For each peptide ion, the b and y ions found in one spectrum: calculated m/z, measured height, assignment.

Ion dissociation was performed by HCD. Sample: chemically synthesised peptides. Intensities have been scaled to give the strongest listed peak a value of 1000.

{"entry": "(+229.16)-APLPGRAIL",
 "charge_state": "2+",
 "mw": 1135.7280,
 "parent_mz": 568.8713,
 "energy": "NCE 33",
 "x": [132.102, 245.186, 301.207, 398.260, 411.263, 418.771, 446.782, 503.324, 511.344, 626.398, 665.418, 739.482, 836.535],
 "relInt": [10, 40, 1000, 20, 290, 20, 130, 300, 360, 160, 20, 20, 760],
 "label": ["y1", "y2", "b1", "b2", "b6++", "y8++", "b7++", "b8++", "b3", "y6", "b5", "y7", "y8"]}

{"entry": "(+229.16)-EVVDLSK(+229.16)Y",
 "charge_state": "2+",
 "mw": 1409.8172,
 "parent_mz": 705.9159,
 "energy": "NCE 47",
 "x": [359.213, 458.281, 539.339, 557.350, 626.371, 672.377, 739.455, 785.461, 854.482, 872.493, 953.551],
 "relInt": [1000, 380, 80, 120, 80, 500, 70, 50, 40, 20, 10],
 "label": ["b1", "b2", "y2", "b3", "y3", "b4", "y4", "b5", "y5", "b6", "y6"]}

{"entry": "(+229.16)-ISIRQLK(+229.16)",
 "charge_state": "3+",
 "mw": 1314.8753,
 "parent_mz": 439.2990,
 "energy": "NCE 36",
 "x": [343.254, 350.239, 376.276, 387.263, 414.269, 430.286, 470.811, 487.321, 489.360, 543.370, 617.418, 699.471],
 "relInt": [300, 370, 1000, 40, 160, 760, 80, 320, 590, 310, 390, 80],
 "label": ["b1", "b4++", "y1", "y4++", "b5++", "b2", "b6++", "y6++", "y2", "b3", "y3", "b4"]}

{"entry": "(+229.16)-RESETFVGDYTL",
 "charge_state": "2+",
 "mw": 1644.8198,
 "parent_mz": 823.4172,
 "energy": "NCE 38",
 "x": [132.102, 233.150, 386.271, 490.256, 515.314, 539.790, 568.301, 625.814, 707.346, 731.389, 757.870, 832.436, 979.505, 1078.573, 1135.594, 1250.621, 1413.685],
 "relInt": [30, 130, 30, 180, 10, 120, 70, 1000, 80, 40, 20, 30, 80, 20, 20, 220, 10],
 "label": ["y1", "y2", "b1", "b6++", "b2", "b7++", "b8++", "b9++", "b10++", "b4", "b11++", "b5", "b6", "b7", "b8", "b9", "b10"]}

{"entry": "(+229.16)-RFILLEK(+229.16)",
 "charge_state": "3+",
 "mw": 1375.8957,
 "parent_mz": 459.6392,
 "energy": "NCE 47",
 "x": [193.639, 267.173, 323.716, 376.276, 380.258, 386.271, 436.800, 505.318, 533.340, 646.424, 759.508, 872.592, 991.639],
 "relInt": [1000, 270, 150, 480, 90, 350, 30, 440, 240, 190, 120, 10, 10],
 "label": ["b1++", "b2++", "b3++", "y1", "b4++", "b1", "b5++", "y2", "b2", "b3", "b4", "b5", "y6"]}

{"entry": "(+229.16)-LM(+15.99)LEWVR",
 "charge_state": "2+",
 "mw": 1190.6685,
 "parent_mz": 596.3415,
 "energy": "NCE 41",
 "x": [175.119, 274.187, 343.254, 460.267, 490.290, 589.309, 603.374, 702.393, 732.416, 918.496],
 "relInt": [1000, 82, 392, 392, 93, 113, 72, 155, 217, 41],
 "label": ["y1", "y2", "b1", "y3", "b2", "y4", "b3", "y5", "b4", "b5"]}

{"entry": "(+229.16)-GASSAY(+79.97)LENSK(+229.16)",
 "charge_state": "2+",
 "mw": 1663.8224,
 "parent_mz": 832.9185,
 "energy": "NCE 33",
 "x": [287.192, 358.229, 376.276, 445.261, 463.308, 532.293, 577.351, 603.330, 706.393, 819.477, 846.360, 959.444, 1062.507, 1088.486, 1133.544, 1202.529, 1220.576, 1289.561, 1307.608, 1378.645],
 "relInt": [540, 1000, 840, 800, 740, 540, 890, 490, 440, 460, 470, 200, 220, 390, 240, 290, 280, 140, 370, 130],
 "label": ["b1", "b2", "y1", "b3", "y2", "b4", "y3", "b5", "y4", "y5", "b6", "b7", "y6", "b8", "y7", "b9", "y8", "b10", "y9", "y10"]}

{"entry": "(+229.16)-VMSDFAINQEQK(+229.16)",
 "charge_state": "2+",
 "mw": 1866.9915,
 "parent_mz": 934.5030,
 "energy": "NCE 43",
 "x": [329.239, 376.276, 460.279, 504.334, 547.311, 633.377, 662.338, 761.435, 809.406, 875.478, 880.444, 988.562, 993.528, 1059.600, 1107.571],
 "relInt": [710, 390, 270, 260, 90, 110, 1000, 60, 460, 120, 380, 40, 100, 40, 40],
 "label": ["b1", "y1", "b2", "y2", "b3", "y3", "b4", "y4", "b5", "y5", "b6", "y6", "b7", "y7", "b8"]}

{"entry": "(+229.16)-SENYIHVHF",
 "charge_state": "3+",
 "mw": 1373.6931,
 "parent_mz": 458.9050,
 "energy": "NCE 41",
 "x": [166.086, 303.145, 317.202, 402.214, 446.245, 539.273, 560.288, 723.351, 836.435, 973.494],
 "relInt": [140, 510, 250, 50, 650, 30, 1000, 400, 230, 20],
 "label": ["y1", "y2", "b1", "y3", "b2", "y4", "b3", "b4", "b5", "b6"]}

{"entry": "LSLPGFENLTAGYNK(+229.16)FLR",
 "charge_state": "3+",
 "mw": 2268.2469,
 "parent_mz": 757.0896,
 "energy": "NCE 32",
 "x": [175.119, 201.123, 288.203, 435.271, 453.790, 563.832, 599.351, 649.875, 706.417, 763.438, 827.959, 901.494, 930.004, 978.531, 1035.073, 1078.589, 1126.657, 1197.694, 1298.742],
 "relInt": [160, 140, 50, 20, 10, 100, 110, 360, 150, 340, 300, 190, 450, 1000, 40, 30, 60, 50, 80],
 "label": ["y1", "b2", "y2", "y3", "y5++", "y7++", "y8++", "y9++", "y10++", "y11++", "y12++", "y13++", "y14++", "y15++", "y16++", "y17++", "y7", "y8", "y9"]}

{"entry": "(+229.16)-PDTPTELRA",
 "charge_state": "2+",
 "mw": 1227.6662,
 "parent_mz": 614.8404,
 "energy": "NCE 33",
 "x": [246.156, 359.240, 442.250, 451.733, 543.298, 570.317, 686.383, 741.398, 787.431, 870.441, 902.458, 983.525],
 "relInt": [30, 880, 1000, 10, 290, 370, 200, 180, 920, 940, 70, 150],
 "label": ["y2", "y3", "b2", "y8++", "b3", "b8++", "y6", "b5", "y7", "b6", "y8", "b7"]}

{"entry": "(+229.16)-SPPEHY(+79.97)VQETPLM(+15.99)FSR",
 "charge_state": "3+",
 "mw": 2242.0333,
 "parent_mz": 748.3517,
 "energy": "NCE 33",
 "x": [175.119, 262.151, 317.202, 383.699, 389.208, 409.219, 414.255, 510.723, 556.255, 560.257, 624.287, 640.350, 688.808, 739.332, 766.392, 777.409, 802.352, 844.400, 867.439, 963.926, 996.482, 1020.439, 1119.507, 1124.541, 1223.609, 1466.639],
 "relInt": [50, 30, 140, 30, 700, 50, 10, 1000, 20, 370, 260, 370, 180, 70, 180, 70, 30, 20, 80, 20, 90, 10, 20, 90, 50, 10],
 "label": ["y1", "y2", "b1", "y6++", "b5++", "y3", "b2", "b6++", "y4", "b7++", "b8++", "b4", "b9++", "b10++", "y6", "b5", "y12++", "b12++", "y7", "y15++", "y8", "b6", "b7", "y9", "y10", "y11"]}